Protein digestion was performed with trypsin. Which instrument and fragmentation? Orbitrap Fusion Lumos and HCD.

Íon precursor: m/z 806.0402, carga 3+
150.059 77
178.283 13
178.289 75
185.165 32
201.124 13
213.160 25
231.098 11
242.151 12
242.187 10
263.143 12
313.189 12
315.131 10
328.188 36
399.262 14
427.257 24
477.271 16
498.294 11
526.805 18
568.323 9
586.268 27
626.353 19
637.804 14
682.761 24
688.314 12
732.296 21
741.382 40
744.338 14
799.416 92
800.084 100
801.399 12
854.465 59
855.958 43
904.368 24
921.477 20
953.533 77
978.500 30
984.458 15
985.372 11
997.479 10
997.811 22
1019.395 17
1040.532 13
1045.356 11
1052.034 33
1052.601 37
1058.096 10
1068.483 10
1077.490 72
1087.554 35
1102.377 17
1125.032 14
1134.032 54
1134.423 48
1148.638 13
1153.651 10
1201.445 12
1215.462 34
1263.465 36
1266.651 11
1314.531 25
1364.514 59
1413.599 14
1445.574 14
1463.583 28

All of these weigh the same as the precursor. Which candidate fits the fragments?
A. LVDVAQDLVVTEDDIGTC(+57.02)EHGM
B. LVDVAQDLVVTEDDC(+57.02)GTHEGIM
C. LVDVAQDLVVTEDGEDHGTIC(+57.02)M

B, i.e. LVDVAQDLVVTEDDC(+57.02)GTHEGIM. Ion matches (b and y): 20 for A, 25 for B and 20 for C.

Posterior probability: 99%
Assignments: 150.059 [y1], 185.165 [a2], 201.124 [internal VT], 213.160 [b2], 231.098 [internal TE], 263.143 [y2], 315.131 [internal AQD], 328.188 [b3], 399.262 [a4], 427.257 [b4], 498.294 [b5], 586.268 [y5], 626.353 [b6], 682.761 [y12(2+)], 732.296 [y13(2+)], 741.382 [b7], 744.338 [y7], 854.465 [b8], 904.368 [y8], 953.533 [b9], 984.458 [b18(2+)], 1019.395 [y9], 1052.601 [b10], 1068.483 [b20-18(2+)], 1077.490 [b20(2+)], 1125.032 [b21-18(2+)], 1134.032 [b21(2+)], 1134.423 [y10], 1153.651 [b11], 1263.465 [y11], 1364.514 [y12], 1445.574 [y13-18], 1463.583 [y13]